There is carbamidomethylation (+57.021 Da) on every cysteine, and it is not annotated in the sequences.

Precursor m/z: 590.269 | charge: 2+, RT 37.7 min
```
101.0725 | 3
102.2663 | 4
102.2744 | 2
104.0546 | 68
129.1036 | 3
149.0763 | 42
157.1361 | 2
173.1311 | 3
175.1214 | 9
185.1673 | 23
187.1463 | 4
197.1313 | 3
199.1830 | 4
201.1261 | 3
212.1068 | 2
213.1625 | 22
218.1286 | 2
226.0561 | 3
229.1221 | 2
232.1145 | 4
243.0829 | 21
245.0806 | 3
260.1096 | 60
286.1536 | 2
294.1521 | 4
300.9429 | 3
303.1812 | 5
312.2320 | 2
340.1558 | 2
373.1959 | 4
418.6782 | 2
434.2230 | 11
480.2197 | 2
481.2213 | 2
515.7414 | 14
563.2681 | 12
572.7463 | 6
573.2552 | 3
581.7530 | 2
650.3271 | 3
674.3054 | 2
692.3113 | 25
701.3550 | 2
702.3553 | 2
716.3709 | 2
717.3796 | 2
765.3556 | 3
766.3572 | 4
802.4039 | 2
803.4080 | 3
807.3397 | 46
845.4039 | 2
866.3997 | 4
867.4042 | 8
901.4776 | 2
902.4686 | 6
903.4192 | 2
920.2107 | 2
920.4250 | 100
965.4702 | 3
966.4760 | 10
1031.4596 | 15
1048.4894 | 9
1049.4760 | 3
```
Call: MQLDEEMQR
Assignment confidence: 0.99
PTMs: none; Matched intensity: 67%; Cleavages seen: 8 of 8; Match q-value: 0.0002; From protein: ATP-dependent protease ATPase subunit HslU (hslU, A0AAW9K418); Protein positions: 41-49; Taxon: Carnobacterium maltaromaticum; Observed mass: 1178.523 Da; Order taken from the database: none
Peak identities: {"imm Q": 101.0725, "imm M": 104.0546, "y1": 175.1214, "int LD-CO": 201.1261, "int LD": 229.1221, "a2": 232.1145, "b2-NH3": 243.0829, "int DE": 245.0806, "b2": 260.1096, "y2-NH3": 286.1536, "y2": 303.1812, "b3": 373.1959, "y3": 434.2230, "y8-H2O^2+": 515.7414, "y4": 563.2681, "parent-NH3^2+": 581.7530, "y5-H2O": 674.3054, "y5": 692.3113, "y6": 807.3397, "y7": 920.4250, "y8-NH3": 1031.4596, "y8": 1048.4894}

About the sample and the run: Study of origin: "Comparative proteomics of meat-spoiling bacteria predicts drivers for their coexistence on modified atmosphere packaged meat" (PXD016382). Recorded for this sample: material: bacterial cells; medium: meat simulation medium; time: exponential growth phase. Digestion protease: trypsin. Note that the data were acquired on Q Exactive HF-X with HCD fragmentation.